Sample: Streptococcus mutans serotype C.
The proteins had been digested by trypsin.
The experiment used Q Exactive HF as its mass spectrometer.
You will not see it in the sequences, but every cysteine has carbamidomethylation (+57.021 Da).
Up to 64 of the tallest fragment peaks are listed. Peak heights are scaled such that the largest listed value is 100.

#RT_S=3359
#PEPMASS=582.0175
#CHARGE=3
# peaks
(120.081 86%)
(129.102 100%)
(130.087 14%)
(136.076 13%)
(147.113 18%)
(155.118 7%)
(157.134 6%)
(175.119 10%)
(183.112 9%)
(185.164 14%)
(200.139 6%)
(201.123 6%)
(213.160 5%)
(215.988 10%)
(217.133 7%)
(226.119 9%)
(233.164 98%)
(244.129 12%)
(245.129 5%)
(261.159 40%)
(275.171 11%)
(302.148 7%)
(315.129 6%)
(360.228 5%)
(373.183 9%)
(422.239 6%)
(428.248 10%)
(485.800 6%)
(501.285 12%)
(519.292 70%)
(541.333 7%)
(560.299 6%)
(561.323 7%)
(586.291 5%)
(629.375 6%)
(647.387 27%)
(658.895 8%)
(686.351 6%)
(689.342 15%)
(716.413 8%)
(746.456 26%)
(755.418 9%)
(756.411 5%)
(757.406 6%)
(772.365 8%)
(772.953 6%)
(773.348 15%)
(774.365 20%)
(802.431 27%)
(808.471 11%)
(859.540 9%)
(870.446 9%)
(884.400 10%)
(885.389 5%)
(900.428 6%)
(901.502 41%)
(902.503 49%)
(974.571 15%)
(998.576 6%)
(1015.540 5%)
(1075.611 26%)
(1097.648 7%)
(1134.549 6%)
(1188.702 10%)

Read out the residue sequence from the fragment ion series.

At charge 3+, a precursor m/z of 582.0175 gives a neutral mass of 1743.031 Da.

We read the y series from the C-terminus, starting from water plus a proton (19.018):
y1 147.113: +128.095 = K
y ion 275.171: +128.058 = tentatively Q, or A + G, order unknown
y ion 422.239: +147.068 = F
y ion 519.292: +97.053 = P
y ion 647.387: +128.095 = K
y ion 746.456: +99.069 = V
y ion 859.540: +113.084 = L/I
y ion 974.571: +115.031 = D
y ion 1075.611: +101.040 = T
y ion 1188.702: +113.091 = L/I
Whole peptide (MH+) minus the last y ion: 555.34 = an unread stretch

From a start of one proton (1.007), the b ions read from the N-terminal end:
b2 200.139: +199.132 = tentatively A + K, order unknown
b4 428.248: +228.109 = tentatively D + L/I, or E + V, or M + P, order unknown
b ion 998.576: +570.328 = an unread stretch
b ion 1097.648: +99.072 = V

Across the two ladders, b 428.248 to the complement of y 1188.702: 128.10 = K

Putting the steps together: <gap 199.132><gap 228.109>KLTDLVKPF<gap 128.058>K. This is not a full sequence. L is written for L/I.

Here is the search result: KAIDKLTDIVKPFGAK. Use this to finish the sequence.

199.132 = KA (calculated 199.132)
228.109 = ID (calculated 228.111)
128.058 = GA (calculated 128.059)
Whole peptide: calculated 1743.029 Da, measured 1743.031.

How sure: confident
Fragment annotation: 129.102: y1-H2O | 120.081: imm F | 519.292: y5 | 647.387: y6 | 746.456: y7 | 1075.611: y10 | 147.113: y1 | 974.571: y9 | 130.087: y1-NH3 | 808.471: y15 2+ | 275.171: y3 | 428.248: b4 | 1188.702: y11 | 859.540: y8 | 183.112: b2-NH3 | 658.895: y12 2+ | 716.413: y13 2+ | 302.148: PFG internal | 1097.648: b10 | 998.576: b9 | 422.239: y4 | 201.123: y2-NH3 | 200.139: b2 | 772.953: y14 2+